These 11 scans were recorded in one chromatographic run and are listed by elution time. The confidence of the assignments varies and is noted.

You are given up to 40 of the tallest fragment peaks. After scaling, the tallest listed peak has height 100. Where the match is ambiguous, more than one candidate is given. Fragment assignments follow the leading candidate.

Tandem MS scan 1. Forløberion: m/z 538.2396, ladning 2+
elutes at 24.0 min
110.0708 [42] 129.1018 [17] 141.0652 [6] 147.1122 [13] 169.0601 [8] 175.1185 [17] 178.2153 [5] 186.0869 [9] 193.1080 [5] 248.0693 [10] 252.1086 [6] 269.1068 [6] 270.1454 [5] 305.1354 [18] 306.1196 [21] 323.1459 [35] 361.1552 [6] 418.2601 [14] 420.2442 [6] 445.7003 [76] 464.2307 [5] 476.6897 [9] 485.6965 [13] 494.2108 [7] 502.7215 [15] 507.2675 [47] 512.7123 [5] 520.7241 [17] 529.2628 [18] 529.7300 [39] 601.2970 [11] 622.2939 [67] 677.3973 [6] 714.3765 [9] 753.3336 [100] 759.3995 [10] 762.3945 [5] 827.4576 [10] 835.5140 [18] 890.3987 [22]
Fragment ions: 110.0708 = immonium H, 169.0601 = b2-NH3, 175.1185 = y1, 186.0869 = b2, 252.1086 = internal NH, 269.1068 = internal HM, 305.1354 = b3-H2O, 306.1196 = b3-NH3, 323.1459 = b3, 445.7003 = y7 2+, 494.2108 = y8-NH3 2+, 502.7215 = y8 2+, 507.2675 = y4, 529.7300 = parent-NH3 2+, 622.2939 = y5, 753.3336 = y6, 890.3987 = y7
Peptide call: ANHMDGFQR [very strong]
Mods: none; Calculated mass: 1074.4665 Da; Protein match: Phosphatidylinositol-3-phosphatase SAC1 (SACM1L, Q9NTJ5); Location: 282-290; Protein's organism: Homo sapiens

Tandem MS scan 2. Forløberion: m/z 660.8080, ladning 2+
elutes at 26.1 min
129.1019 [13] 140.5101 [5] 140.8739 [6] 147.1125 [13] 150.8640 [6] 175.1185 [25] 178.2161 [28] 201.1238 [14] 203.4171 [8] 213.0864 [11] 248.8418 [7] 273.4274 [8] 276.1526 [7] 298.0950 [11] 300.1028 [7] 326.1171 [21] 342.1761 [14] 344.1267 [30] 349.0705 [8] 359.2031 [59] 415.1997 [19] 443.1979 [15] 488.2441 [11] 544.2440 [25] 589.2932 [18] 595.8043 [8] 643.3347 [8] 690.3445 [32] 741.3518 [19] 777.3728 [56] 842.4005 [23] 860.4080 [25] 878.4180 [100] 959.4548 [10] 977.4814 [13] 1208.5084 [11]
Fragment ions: 175.1185 = y1, 201.1238 = internal VT, 213.0864 = b2, 326.1171 = b3-H2O, 342.1761 = y3-NH3, 344.1267 = b3, 359.2031 = y3, 415.1997 = a4, 443.1979 = b4, 488.2441 = y4, 544.2440 = b5, 589.2932 = y5, 690.3445 = y6, 777.3728 = y7, 860.4080 = y8-H2O, 878.4180 = y8, 977.4814 = y9
Peptide call: (pyro)-ETMVTSTTEPSR [moderate]

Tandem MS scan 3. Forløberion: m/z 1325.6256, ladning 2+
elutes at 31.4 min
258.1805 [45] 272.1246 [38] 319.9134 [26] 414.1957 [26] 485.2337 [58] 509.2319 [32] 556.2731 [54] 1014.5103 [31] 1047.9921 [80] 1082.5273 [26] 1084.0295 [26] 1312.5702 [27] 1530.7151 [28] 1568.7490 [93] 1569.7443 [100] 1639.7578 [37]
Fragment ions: none
Peptide call: not identified

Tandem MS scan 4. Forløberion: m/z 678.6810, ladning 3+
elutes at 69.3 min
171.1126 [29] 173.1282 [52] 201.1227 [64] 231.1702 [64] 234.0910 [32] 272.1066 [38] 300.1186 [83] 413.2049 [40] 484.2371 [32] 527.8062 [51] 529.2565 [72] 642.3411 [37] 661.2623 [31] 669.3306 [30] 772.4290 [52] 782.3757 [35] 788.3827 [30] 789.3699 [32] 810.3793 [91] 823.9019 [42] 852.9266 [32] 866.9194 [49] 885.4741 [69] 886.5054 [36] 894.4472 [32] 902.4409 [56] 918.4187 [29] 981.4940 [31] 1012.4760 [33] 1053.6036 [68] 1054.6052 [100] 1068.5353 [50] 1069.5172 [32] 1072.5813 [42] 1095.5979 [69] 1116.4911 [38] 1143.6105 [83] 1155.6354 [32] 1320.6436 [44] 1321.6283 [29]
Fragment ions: 231.1702 = y2, 272.1066 = b3-H2O, 661.2623 = b6, 810.3793 = b15 2+, 866.9194 = b16 2+, 902.4409 = b17 2+, 1320.6436 = b12
Peptide call: ASMENQPHSKPLPSDIAVI [strong]
Mods: none; Calculated mass: 2033.0252 Da; Protein match: Fatty acid CoA ligase Acsl3 (ACSL3, O95573); Location: 266-284; Protein's organism: Homo sapiens

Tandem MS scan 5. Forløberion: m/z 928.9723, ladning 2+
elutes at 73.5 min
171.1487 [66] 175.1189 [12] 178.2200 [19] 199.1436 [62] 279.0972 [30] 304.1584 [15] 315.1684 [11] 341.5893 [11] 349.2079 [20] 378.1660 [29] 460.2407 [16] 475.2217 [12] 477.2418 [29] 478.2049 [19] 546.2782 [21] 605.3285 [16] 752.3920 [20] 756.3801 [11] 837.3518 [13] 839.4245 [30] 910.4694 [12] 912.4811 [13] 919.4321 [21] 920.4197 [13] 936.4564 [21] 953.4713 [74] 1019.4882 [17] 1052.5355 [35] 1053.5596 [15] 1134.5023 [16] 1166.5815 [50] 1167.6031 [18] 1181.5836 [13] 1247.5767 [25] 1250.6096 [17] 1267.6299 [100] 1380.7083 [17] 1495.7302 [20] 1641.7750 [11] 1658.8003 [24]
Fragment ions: 171.1487 = a2, 199.1436 = b2, 279.0972 = internal YD, 315.1684 = internal TNV, 349.2079 = y3, 378.1660 = internal VYD, 460.2407 = y4-NH3, 605.3285 = y5, 752.3920 = y6, 839.4245 = y7, 953.4713 = y8, 1052.5355 = y9, 1166.5815 = y10, 1250.6096 = y11-NH3, 1267.6299 = y11, 1380.7083 = y12, 1495.7302 = y13, 1641.7750 = y14-NH3, 1658.8003 = y14
Peptide call: VVYDITNVNSFQQTTK [very strong]
Mods: none; Calculated mass: 1855.9316 Da

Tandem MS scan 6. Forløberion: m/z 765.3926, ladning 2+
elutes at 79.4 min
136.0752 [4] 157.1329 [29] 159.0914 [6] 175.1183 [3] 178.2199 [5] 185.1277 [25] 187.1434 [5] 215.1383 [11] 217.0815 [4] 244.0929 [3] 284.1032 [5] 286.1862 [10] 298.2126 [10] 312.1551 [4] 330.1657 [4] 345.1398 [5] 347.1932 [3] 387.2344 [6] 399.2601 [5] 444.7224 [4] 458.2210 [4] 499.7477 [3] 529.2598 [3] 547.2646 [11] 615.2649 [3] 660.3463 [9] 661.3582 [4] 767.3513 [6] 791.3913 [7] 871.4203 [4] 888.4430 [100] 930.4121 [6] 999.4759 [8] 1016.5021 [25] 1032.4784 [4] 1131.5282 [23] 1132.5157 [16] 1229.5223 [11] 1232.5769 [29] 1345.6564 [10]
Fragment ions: 157.1329 = a2, 185.1277 = b2, 187.1434 = internal LT-CO, 215.1383 = internal LT, 217.0815 = internal TD, 244.0929 = internal DQ, 286.1862 = y2, 298.2126 = b3, 312.1551 = internal LTD-H2O, 330.1657 = internal LTD, 345.1398 = internal TDQ, 387.2344 = y3, 399.2601 = b4, 444.7224 = y7 2+, 458.2210 = internal LTDQ, 499.7477 = y8-H2O 2+, 529.2598 = y4-H2O, 547.2646 = y4, 660.3463 = y5, 791.3913 = y6, 871.4203 = y7-NH3, 888.4430 = y7, 999.4759 = y8-NH3, 1016.5021 = y8, 1131.5282 = y9, 1232.5769 = y10, 1345.6564 = y11
Peptide call: AILTDQPMIC(cam)TPR(me) [moderate]

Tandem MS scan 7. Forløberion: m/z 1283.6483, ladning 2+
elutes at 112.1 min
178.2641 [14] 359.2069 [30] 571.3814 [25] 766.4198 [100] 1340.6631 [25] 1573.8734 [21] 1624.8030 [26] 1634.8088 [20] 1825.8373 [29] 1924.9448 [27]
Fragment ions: 359.2069 = y3, 766.4198 = y7, 1340.6631 = y12, 1624.8030 = y15, 1924.9448 = y18
Peptide call: LVDQSVVNSGNLLNDMTPPVNPSR [weak]

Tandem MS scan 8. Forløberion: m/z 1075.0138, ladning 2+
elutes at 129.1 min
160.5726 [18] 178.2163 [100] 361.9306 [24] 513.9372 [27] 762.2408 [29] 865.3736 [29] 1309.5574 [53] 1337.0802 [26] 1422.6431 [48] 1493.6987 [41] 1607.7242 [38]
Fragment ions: 865.3736 = y7, 1309.5574 = y11, 1422.6431 = y12, 1493.6987 = y13, 1607.7242 = y14
Peptide call: MVPTINAIN(-nh3)YALGNEMVC(cam)R [very weak]

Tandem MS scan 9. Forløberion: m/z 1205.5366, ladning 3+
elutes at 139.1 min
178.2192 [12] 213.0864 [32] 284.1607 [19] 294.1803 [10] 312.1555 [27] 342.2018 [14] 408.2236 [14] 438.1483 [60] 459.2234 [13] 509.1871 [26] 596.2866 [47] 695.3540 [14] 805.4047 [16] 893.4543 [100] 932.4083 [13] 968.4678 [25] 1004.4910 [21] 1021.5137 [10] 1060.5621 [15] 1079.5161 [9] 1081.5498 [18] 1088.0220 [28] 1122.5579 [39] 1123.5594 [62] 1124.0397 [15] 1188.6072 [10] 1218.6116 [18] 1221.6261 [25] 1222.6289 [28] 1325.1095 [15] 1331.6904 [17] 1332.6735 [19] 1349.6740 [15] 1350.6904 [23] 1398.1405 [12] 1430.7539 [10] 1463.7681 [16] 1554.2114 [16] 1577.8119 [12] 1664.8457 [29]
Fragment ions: 312.1555 = internal PDV, 342.2018 = internal EVL, 438.1483 = b3, 459.2234 = internal PDVF, 509.1871 = b4, 805.4047 = y7, 968.4678 = y8, 1079.5161 = y19-NH3 2+, 1081.5498 = y9, 1088.0220 = y19 2+, 1218.6116 = y10, 1331.6904 = y11, 1398.1405 = y24 2+, 1430.7539 = y12
Peptide call: C(pyrocam)FFAPDVFNC(cam)QAPDTGNMEVLHLYGSEEQKK [weak]

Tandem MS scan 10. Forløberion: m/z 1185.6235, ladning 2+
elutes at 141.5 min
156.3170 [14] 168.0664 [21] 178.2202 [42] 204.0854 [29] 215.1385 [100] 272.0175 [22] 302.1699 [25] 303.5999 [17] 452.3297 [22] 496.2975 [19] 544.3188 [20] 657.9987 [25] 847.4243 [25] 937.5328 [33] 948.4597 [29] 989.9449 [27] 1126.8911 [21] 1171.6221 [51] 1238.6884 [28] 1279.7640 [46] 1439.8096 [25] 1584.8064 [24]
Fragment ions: 215.1385 = y2, 302.1699 = y3, 847.4243 = b7, 948.4597 = b8, 1238.6884 = y13
Peptide call: LLDEYNVTPSPPGTVLTSALSPV [weak]

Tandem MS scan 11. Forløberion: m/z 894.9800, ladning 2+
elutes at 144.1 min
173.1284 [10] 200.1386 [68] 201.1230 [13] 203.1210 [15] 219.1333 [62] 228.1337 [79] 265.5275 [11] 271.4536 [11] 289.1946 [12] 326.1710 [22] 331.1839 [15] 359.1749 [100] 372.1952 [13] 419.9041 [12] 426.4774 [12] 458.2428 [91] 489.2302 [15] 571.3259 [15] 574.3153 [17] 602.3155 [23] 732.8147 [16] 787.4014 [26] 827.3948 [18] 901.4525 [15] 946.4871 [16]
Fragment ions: 200.1386 = a2, 201.1230 = y2-H2O, 219.1333 = y2, 228.1337 = b2, 326.1710 = internal IPD, 359.1749 = b3, 458.2428 = b4, 489.2302 = internal PDLY, 571.3259 = b5, 602.3155 = internal PDLYL
Peptide call: NIMVIPDLYLNAGGVTV [strong]
Mods: none; Calculated mass: 1787.9492 Da; Protein match: Glutamate dehydrogenase 1, mitochondrial (GLUD1, P00367); Location: 421-437; Protein's organism: Homo sapiens

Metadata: The origin of the sample is Homo sapiens. The sample: material: retinal pigment epithelium, organelle-enriched fraction; clinical group: early AMD (Minnesota Grading System stage 2). Protease used: trypsin. MS/MS acquired on Orbitrap Fusion Lumos.